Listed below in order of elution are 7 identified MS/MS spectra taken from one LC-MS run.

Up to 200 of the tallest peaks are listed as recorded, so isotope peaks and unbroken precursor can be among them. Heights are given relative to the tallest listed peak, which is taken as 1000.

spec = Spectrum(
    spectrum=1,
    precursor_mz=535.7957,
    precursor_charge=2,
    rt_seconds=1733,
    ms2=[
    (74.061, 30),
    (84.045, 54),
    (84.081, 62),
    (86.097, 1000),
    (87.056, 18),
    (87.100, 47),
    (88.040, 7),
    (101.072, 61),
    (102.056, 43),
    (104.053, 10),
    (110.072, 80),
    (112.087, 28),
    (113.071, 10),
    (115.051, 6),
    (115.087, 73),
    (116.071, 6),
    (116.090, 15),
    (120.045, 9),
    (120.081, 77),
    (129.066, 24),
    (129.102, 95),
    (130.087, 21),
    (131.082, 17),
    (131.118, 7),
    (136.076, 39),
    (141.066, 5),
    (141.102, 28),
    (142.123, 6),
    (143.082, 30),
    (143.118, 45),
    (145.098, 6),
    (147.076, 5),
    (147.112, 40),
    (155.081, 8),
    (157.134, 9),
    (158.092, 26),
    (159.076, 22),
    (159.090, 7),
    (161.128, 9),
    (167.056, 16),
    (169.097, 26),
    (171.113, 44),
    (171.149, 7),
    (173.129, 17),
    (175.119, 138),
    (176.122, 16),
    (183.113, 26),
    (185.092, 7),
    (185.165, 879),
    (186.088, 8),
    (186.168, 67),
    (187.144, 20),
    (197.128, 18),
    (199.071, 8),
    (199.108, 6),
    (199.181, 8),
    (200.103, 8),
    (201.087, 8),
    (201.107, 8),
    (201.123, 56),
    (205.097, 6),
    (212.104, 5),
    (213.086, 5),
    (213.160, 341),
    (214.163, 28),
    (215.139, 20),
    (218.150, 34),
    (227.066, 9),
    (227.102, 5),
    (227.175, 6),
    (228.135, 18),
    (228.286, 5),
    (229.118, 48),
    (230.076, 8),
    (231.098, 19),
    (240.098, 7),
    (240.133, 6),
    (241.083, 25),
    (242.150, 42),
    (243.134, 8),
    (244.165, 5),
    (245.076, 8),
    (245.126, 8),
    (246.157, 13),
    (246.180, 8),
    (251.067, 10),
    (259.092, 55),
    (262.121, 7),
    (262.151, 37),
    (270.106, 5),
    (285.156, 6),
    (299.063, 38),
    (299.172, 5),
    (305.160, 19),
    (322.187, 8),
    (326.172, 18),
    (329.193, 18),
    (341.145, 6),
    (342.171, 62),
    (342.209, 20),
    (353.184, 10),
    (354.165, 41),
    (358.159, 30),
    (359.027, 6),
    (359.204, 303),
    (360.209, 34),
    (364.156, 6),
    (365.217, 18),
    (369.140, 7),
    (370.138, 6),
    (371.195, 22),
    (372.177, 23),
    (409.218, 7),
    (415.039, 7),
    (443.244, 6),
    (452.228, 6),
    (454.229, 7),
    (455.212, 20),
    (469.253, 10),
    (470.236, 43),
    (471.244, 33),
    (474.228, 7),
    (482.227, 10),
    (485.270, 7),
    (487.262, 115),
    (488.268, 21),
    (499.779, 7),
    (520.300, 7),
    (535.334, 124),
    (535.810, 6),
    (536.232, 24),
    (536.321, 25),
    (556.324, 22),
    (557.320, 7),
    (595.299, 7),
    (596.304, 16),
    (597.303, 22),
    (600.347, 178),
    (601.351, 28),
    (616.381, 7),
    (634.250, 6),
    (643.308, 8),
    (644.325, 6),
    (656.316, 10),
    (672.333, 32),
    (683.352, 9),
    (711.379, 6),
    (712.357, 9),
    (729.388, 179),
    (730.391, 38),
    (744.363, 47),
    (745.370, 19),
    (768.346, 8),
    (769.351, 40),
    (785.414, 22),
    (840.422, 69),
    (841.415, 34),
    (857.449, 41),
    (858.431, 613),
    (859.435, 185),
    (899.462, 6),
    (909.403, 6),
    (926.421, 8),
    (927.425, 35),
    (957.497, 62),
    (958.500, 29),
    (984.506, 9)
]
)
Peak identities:
84.045	E-H2O immonium
86.097	L/I immonium
87.100	L/I immonium M+1
101.072	Q immonium
102.056	E immonium
112.087	R-NH3 immonium
158.092	y1-NH3
175.119	y1
176.122	y1 M+1
185.092	PS internal
185.165	a2
186.168	a2 M+1
201.123	VE-CO internal
213.160	b2
214.163	b2 M+1
215.139	EL-CO internal
229.118	VE internal
231.098	EE-CO internal
241.083	EE-H2O internal
242.150	LQ internal
243.134	EL internal
245.126	y2-NH3
259.092	EE internal
262.151	y2
353.184	ELQ-H2O internal
354.165	EEL-H2O internal
358.159	VEE internal
359.204	y3
360.209	y3 M+1
371.195	ELQ internal
372.177	EEL internal
469.253	y4-H2O
470.236	y4-NH3
471.244	VEEL internal
487.262	y4
488.268	y4 M+1
600.347	y5
601.351	y5 M+1
711.379	y6-H2O
712.357	y6-NH3
729.388	y6
730.391	y6 M+1
840.422	y7-H2O
858.431	y7
859.435	y7 M+1
957.497	y8
958.500	y8 M+1
Interpretation: LVEELQPSR
Posterior probability: 99%
Chemical formula: C46H79N13O16

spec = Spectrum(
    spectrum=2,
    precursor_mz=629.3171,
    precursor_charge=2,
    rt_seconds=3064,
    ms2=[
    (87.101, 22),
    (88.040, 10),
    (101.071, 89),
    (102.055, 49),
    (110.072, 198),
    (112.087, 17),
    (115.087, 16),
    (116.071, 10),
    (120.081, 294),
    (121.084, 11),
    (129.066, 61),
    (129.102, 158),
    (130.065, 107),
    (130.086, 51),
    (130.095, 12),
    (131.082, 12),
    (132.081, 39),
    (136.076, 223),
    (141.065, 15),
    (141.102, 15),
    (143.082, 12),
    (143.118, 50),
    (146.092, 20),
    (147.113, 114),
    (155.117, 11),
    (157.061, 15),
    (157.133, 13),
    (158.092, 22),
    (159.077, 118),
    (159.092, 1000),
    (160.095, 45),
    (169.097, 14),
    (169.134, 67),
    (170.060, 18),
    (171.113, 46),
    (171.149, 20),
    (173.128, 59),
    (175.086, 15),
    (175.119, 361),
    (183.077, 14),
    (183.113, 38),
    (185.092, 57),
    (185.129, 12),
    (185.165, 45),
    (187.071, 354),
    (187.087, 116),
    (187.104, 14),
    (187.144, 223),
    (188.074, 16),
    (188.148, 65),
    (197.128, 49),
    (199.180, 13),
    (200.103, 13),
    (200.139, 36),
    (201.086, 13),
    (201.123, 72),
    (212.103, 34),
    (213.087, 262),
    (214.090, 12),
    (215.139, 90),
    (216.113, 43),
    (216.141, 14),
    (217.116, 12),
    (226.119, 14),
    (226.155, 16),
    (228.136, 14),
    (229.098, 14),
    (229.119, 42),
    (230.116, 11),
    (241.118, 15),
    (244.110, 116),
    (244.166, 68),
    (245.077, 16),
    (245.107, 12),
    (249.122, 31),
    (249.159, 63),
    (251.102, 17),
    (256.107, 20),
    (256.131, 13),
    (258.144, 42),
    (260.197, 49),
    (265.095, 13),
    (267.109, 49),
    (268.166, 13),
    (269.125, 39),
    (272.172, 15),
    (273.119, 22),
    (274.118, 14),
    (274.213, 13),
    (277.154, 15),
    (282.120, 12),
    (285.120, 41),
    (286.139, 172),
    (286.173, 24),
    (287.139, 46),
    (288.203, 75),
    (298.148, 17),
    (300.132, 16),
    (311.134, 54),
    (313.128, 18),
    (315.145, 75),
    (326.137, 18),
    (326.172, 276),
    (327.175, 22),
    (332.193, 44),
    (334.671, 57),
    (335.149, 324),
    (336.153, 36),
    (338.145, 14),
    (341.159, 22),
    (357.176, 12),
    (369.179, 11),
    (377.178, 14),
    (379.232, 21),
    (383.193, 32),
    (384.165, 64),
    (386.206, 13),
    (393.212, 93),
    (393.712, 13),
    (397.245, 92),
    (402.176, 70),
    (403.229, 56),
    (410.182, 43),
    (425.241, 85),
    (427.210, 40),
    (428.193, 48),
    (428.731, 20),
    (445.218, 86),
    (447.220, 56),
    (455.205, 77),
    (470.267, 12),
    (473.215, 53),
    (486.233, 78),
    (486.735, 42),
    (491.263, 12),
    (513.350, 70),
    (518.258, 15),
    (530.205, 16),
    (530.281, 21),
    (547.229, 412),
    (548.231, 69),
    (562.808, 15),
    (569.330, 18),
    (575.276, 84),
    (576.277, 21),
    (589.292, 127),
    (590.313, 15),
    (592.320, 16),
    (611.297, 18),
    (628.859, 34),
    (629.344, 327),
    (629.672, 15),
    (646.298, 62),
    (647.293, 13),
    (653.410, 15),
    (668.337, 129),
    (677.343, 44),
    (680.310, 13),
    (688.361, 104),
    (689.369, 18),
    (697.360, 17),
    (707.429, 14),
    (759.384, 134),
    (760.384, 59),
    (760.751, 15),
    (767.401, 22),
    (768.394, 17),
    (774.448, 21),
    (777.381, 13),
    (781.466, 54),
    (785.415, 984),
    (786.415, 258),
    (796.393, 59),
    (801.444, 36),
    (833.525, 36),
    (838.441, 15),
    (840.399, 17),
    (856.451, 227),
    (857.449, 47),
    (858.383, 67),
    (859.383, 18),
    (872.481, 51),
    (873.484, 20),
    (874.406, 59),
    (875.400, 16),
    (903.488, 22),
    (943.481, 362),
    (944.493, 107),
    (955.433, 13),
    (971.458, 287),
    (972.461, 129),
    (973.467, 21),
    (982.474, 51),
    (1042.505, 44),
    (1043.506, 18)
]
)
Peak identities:
88.040	D immonium
101.071	a2
102.055	E immonium
112.087	R-NH3 immonium
129.066	b2
158.092	y1-NH3
159.092	W immonium
160.095	W immonium M+1
175.119	y1
256.131	SAP internal
268.166	APV internal
273.119	y2-NH3
286.139	VGE internal
315.145	b3
383.193	PVGE internal
384.165	b4-H2O
386.206	y3-NH3
393.212	y7^2+
393.712	y7^2+ M+1
402.176	b4
403.229	y3
428.731	y8^2+
445.218	a5
455.205	b5-H2O
473.215	b5
589.292	y5
688.361	y6
689.369	y6 M+1
767.401	y7-H2O
768.394	y7-NH3
785.415	y7
786.415	y7 M+1
838.441	y8-H2O
856.451	y8
857.449	y8 M+1
943.481	y9
944.493	y9 M+1
Interpretation: AGWSAPVGEIDR
Posterior probability: 99%
Chemical formula: C55H84N16O18

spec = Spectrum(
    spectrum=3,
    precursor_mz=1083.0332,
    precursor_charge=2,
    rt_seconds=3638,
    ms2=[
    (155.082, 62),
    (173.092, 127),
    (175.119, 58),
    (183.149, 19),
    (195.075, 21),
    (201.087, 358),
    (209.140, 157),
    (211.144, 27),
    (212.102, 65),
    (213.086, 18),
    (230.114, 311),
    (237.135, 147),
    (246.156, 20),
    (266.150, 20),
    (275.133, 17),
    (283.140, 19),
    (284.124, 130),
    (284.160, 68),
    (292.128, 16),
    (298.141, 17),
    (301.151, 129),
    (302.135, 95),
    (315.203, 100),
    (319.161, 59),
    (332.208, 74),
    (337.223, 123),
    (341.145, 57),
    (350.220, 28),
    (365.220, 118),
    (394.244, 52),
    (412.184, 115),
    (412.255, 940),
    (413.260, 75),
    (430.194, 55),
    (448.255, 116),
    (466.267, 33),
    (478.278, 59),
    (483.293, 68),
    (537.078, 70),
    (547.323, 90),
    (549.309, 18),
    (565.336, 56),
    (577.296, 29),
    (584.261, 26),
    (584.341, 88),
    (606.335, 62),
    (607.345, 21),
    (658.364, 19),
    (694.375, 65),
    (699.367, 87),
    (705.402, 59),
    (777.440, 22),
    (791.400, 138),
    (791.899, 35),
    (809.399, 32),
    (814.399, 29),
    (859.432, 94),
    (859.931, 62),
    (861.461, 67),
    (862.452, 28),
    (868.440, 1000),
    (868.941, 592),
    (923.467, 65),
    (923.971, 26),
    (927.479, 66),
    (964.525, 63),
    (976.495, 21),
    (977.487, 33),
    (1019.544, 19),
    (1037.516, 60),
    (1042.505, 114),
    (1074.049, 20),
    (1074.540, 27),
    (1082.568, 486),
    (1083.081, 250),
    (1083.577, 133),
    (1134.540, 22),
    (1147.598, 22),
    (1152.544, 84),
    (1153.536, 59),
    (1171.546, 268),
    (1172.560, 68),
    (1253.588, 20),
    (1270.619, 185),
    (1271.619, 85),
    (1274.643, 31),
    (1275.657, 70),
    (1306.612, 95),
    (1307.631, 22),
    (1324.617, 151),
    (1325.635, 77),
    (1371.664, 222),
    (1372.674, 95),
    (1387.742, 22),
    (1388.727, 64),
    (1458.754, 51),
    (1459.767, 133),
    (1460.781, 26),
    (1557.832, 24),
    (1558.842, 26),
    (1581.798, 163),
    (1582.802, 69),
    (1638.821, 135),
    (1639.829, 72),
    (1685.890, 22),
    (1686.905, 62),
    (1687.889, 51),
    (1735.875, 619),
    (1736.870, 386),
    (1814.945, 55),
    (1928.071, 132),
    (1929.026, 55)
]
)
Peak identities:
155.082	PG internal
173.092	a2
183.149	PL-CO internal
201.087	b2
211.144	PL internal
212.102	TQ-H2O internal
230.114	TQ internal
266.150	APP internal
283.140	QPG internal
284.124	b3-H2O
302.135	b3
315.203	y3
365.220	PGPL internal
394.244	y4-H2O
412.184	b4-H2O
412.255	y4
413.260	y4 M+1
430.194	b4
466.267	y5-NH3
483.293	y5
565.336	PGPLTV internal
584.341	y6
699.367	y7
791.400	y15^2+
791.899	y15^2+ M+1
814.399	y8
859.432	y17-H2O^2+
859.931	y17-H2O^2+ M+1
868.440	y17^2+
868.941	y17^2+ M+1
923.467	y18-H2O^2+
923.971	y18-H2O^2+ M+1
927.479	y9
977.487	b10-NH3
1042.505	y10
1171.546	y11
1172.560	y11 M+1
1253.588	y12-NH3
1270.619	y12
1271.619	y12 M+1
1371.664	y13
1372.674	y13 M+1
1581.798	y15
1582.802	y15 M+1
1638.821	y16
1639.829	y16 M+1
1735.875	y17
1736.870	y17 M+1
Interpretation: AETQPGPLTVEDLDDTAPPAK
Posterior probability: 99%
Chemical formula: C93H149N23O36

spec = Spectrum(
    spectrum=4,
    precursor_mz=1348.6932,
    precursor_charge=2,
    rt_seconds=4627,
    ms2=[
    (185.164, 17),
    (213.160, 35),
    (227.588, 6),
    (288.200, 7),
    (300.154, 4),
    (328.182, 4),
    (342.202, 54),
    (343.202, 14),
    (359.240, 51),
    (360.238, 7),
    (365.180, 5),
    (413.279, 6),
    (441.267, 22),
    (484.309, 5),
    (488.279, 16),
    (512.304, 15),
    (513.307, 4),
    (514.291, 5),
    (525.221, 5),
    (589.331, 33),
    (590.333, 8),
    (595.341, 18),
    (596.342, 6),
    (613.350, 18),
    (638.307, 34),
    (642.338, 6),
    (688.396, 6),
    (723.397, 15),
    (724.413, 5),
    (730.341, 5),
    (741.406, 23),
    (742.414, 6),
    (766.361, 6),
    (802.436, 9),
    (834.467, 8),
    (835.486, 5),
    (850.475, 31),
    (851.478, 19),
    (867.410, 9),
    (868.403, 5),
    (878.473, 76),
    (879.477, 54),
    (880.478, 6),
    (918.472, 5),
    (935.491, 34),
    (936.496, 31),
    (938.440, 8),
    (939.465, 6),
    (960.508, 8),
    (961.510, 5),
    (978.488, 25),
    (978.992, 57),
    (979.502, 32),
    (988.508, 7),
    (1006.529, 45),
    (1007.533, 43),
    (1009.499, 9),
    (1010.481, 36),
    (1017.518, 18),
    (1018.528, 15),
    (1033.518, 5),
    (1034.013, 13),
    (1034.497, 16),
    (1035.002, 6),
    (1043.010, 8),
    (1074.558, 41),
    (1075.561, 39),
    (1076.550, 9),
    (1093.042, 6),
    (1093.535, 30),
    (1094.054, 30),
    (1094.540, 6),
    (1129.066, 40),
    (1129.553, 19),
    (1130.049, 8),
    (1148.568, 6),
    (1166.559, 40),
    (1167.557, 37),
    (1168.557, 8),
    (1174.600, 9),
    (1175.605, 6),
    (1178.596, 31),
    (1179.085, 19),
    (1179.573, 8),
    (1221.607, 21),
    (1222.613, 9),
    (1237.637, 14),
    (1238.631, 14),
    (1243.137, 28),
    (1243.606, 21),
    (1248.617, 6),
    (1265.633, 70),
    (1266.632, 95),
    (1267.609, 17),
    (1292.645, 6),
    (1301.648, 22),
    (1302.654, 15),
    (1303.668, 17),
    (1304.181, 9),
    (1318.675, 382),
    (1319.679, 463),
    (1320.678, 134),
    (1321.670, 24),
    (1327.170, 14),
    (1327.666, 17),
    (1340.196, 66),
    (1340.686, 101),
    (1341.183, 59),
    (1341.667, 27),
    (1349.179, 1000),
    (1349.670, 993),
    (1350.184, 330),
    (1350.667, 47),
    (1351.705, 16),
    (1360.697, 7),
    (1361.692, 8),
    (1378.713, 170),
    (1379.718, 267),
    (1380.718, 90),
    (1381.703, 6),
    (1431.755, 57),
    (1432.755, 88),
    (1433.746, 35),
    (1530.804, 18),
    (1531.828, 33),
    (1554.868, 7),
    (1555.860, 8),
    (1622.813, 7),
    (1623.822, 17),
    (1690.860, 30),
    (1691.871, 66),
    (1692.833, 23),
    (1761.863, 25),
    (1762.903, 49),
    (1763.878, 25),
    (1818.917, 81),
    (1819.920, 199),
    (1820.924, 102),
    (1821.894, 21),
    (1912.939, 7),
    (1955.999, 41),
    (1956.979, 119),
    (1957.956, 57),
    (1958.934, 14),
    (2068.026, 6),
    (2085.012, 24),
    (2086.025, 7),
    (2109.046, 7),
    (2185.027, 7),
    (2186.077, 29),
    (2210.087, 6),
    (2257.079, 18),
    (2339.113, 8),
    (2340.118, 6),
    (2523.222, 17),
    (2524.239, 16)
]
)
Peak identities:
185.164	a2
213.160	b2
288.200	y2
300.154	EVA internal
342.202	b3
343.202	b3 M+1
359.240	y3
441.267	b4
484.309	a5
488.279	y4
512.304	b5
513.307	b5 M+1
589.331	y5
590.333	y5 M+1
595.341	b6-H2O
596.342	b6-H2O M+1
613.350	b6
688.396	y6
723.397	b7-H2O
741.406	b7
742.414	b7 M+1
802.436	y7
850.475	a8
851.478	a8 M+1
878.473	b8
879.477	b8 M+1
880.478	b8 M+2
918.472	b9-NH3
935.491	b9
936.496	b9 M+1
939.465	b19-NH3^2+
960.508	y9
961.510	y9 M+1
978.488	y19^2+
978.992	y19^2+ M+1
979.502	y19^2+ M+2
988.508	b10-H2O
1006.529	b10
1007.533	b10 M+1
1017.518	y10
1018.528	y10 M+1
1033.518	y20-H2O^2+
1034.013	y20-NH3^2+
1074.558	y11
1075.561	y11 M+1
1093.042	y21^2+
1148.568	b11-H2O
1166.559	b11
1167.557	b11 M+1
1168.557	b11 M+2
1221.607	y12
1222.613	y12 M+1
1237.637	a12
1238.631	a12 M+1
1248.617	b12-NH3
1265.633	b12
1266.632	b12 M+1
1301.648	y13-NH3
1302.654	y13-NH3 M+1
1303.668	y13-NH3 M+2
1318.675	y13
1319.679	y13 M+1
1320.678	y13 M+2
1321.670	y13 M+3
1340.196	prec-NH3^2+
1340.686	prec-NH3^2+ M+1
1341.183	prec-NH3^2+ M+2
1360.697	b13-H2O
1361.692	b13-NH3
1378.713	b13
1379.718	b13 M+1
1380.718	b13 M+2
1431.755	y14
1432.755	y14 M+1
1530.804	y15
1622.813	b15
1690.860	y16
1761.863	y17
1818.917	y18
1955.999	y19
Interpretation: LVEVATQHGAC[Carbamidomethyl]VIPFGGGTNVTEALR
Posterior probability: 99%
Chemical formula: C117H190N34O37S

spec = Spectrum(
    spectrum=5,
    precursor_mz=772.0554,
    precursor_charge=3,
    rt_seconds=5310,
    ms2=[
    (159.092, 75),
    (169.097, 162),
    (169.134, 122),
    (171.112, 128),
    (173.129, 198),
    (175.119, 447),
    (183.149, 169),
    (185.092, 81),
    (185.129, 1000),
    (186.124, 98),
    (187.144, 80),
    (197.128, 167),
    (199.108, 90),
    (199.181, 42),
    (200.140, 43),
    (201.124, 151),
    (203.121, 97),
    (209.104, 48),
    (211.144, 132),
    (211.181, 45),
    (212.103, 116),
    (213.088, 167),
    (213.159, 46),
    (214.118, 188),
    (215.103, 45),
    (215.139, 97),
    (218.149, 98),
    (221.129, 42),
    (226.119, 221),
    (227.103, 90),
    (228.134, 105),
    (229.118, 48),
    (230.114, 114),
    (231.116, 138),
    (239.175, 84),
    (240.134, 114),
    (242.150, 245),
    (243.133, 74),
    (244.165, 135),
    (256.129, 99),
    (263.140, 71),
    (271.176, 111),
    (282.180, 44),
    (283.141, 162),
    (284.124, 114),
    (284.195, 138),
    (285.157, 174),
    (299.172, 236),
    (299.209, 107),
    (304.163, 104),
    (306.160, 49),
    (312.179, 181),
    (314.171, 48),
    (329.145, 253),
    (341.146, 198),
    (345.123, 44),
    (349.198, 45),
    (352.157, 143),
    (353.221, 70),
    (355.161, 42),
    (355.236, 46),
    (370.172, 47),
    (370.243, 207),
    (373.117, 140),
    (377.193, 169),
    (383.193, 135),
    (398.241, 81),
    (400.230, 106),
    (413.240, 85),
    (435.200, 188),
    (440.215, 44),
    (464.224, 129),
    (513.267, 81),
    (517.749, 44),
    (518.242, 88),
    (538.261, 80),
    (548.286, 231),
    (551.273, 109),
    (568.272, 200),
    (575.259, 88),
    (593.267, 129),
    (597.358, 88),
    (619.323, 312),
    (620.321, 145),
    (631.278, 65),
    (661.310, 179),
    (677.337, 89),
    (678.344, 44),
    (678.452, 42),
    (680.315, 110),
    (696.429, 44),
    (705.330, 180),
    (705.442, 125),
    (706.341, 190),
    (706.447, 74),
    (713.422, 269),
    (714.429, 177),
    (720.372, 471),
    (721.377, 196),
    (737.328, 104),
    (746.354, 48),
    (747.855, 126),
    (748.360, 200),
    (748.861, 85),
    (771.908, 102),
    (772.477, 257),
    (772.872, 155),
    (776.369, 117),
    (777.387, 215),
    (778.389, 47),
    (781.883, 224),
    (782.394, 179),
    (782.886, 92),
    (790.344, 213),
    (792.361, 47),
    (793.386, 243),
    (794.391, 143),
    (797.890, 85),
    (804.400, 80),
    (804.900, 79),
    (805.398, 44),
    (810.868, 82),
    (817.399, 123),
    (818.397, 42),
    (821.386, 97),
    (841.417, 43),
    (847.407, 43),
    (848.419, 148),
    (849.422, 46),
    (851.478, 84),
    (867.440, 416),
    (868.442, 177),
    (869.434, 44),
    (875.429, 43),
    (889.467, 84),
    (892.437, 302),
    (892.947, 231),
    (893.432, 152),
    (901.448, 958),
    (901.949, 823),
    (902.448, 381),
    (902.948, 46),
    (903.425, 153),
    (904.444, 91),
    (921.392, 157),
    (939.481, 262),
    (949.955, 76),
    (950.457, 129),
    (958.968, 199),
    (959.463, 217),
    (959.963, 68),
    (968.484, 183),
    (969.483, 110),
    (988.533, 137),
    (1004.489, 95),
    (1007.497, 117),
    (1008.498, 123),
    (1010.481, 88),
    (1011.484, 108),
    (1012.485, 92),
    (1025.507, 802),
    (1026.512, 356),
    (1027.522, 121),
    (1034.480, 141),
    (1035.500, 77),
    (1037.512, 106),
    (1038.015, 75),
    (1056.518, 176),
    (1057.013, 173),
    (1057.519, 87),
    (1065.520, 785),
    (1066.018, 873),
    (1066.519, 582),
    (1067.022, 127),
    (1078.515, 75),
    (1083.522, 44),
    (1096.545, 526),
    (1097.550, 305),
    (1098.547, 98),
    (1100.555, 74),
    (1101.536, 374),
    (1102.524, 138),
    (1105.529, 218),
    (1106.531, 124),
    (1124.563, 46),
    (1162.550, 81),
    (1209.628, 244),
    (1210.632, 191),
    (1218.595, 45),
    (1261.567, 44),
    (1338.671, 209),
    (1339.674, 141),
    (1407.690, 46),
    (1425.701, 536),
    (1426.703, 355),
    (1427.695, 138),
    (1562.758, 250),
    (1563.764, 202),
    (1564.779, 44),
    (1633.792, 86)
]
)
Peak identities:
169.097	PA internal
171.112	LG internal
175.119	y1
185.092	DP-CO internal
185.129	b2
209.104	AH internal
212.103	AGT-H2O internal
213.088	DP internal
214.118	GGV internal
215.103	VD internal
215.139	EL-CO internal
228.134	LGG internal
230.114	AGT internal
240.134	PAA internal
242.150	b3
243.133	EL internal
271.176	a4
284.124	DPA internal
299.172	b4
304.163	y2
314.171	ELA internal
329.145	GGVD internal
355.161	DPAA internal
370.243	a5
377.193	PAAH internal
383.193	VDPA internal
398.241	b5
435.200	y3
464.224	PAAHS internal
513.267	b6
548.286	y4
593.267	PAAHSE internal
619.323	y5
620.321	y5 M+1
720.372	y6
721.377	y6 M+1
781.883	y14^2+
797.890	b17^2+
817.399	y15^2+
848.419	b18^2+
867.440	y7
868.442	y7 M+1
892.437	y17-H2O^2+
901.448	y17^2+
901.949	y17^2+ M+1
902.448	y17^2+ M+2
902.948	y17^2+ M+3
949.955	y18-H2O^2+
950.457	y18-NH3^2+
958.968	y18^2+
959.463	y18^2+ M+1
959.963	y18^2+ M+2
968.484	y8
969.483	y8 M+1
1007.497	y9-H2O
1008.498	y19^2+
1025.507	y9
1026.512	y9 M+1
1027.522	y9 M+2
1056.518	y21-H2O^2+
1057.013	y21-H2O^2+ M+1
1057.519	y21-H2O^2+ M+2
1065.520	y21^2+
1066.018	y21^2+ M+1
1066.519	y21^2+ M+2
1067.022	y21^2+ M+3
1096.545	y10
1097.550	y10 M+1
1098.547	y10 M+2
1105.529	b12
1106.531	b12 M+1
1209.628	y11
1210.632	y11 M+1
1218.595	b13
1338.671	y12
1339.674	y12 M+1
1407.690	y13-H2O
1425.701	y13
1426.703	y13 M+1
1427.695	y13 M+2
1562.758	y14
1563.764	y14 M+1
1564.779	y14 M+2
1633.792	y15
Interpretation: ALGGVDPAAHSELAGTFTALMER
Posterior probability: 99%
Chemical formula: C100H160N28O33S

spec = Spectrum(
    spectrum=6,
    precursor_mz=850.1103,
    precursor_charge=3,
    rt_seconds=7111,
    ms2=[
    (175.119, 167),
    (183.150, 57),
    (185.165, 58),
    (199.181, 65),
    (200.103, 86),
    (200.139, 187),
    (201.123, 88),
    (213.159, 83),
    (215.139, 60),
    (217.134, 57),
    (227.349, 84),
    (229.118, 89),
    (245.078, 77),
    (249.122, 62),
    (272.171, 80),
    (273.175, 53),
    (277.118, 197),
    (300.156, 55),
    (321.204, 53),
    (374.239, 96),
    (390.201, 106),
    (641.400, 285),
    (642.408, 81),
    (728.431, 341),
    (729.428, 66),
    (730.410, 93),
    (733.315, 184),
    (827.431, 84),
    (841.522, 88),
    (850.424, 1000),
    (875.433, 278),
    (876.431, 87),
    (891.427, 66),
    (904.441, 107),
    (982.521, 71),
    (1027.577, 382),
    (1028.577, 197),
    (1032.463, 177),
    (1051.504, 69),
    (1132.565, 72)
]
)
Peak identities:
201.123	IS internal
215.139	TL internal
229.118	LD internal
245.078	DE internal
249.122	a2
277.118	b2
300.156	LAD internal
321.204	y6^2+
374.239	y3
390.201	b3
641.400	y6
642.408	y6 M+1
728.431	y7
729.428	y7 M+1
841.522	y8
904.441	b9
1027.577	y10
1028.577	y10 M+1
1051.504	b10
Interpretation: FELADGGTLFLDEIGEISPAVQVK
Posterior probability: 90%
Chemical formula: C116H182N26O38

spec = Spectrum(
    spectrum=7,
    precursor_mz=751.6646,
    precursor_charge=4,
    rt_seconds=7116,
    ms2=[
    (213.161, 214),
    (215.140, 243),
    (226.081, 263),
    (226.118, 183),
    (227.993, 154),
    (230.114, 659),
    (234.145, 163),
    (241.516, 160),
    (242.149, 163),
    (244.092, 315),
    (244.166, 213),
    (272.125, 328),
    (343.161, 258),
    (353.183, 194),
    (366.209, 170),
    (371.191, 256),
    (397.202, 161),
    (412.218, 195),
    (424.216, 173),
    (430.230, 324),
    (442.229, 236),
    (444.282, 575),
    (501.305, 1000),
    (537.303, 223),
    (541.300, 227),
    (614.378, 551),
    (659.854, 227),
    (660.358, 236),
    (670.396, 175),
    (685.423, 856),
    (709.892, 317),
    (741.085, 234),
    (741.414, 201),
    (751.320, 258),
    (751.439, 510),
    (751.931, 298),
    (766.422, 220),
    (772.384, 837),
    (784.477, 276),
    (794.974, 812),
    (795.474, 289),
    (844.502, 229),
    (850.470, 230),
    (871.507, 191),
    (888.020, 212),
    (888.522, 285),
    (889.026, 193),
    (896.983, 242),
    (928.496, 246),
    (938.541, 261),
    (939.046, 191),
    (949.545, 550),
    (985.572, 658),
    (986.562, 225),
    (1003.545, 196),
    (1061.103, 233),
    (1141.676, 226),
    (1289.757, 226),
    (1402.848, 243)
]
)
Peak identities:
230.114	b2
343.161	IND internal
412.218	b4-H2O
430.230	b4
501.305	y13^3+
537.303	y4
772.384	b7
794.974	y14^2+
795.474	y14^2+ M+1
844.502	y15^2+
850.470	y7
888.020	y16^2+
888.522	y16^2+ M+1
889.026	y16^2+ M+2
938.541	y17^2+
939.046	y17^2+ M+1
949.545	y8
1289.757	y11
1402.848	y12
Interpretation: TQSLINDINETSVSVLNLIVANKDKFK
Posterior probability: 99%
Chemical formula: C132H223N35O44

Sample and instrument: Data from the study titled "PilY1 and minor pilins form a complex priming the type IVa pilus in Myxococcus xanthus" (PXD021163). Sample from Myxococcus xanthus DK 1622. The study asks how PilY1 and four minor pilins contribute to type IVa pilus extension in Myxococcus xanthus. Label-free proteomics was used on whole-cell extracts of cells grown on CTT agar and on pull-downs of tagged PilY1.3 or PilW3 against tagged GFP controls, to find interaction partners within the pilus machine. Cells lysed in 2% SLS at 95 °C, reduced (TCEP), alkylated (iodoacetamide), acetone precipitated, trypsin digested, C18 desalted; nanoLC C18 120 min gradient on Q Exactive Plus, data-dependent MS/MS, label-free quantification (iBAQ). Recorded for this sample: strain: DK1622 derivative. The digestion used trypsin.